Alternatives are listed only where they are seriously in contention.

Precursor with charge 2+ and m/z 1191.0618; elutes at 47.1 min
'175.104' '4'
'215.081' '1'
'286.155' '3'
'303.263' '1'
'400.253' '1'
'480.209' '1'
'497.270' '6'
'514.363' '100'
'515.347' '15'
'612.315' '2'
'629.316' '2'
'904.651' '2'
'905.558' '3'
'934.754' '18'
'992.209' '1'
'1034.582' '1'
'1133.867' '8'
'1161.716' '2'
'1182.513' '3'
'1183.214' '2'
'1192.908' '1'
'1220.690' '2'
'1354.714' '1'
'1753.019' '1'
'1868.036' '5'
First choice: DVAIDFSRQEWEYLDPNQR, probability 0.60 or something unlisted, probability 0.40
Interpreted peaks: 286.155 = y2-NH3

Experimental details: Sample details: run type: standard. Dissociation method: HCD. These are synthetic peptides, not a digest.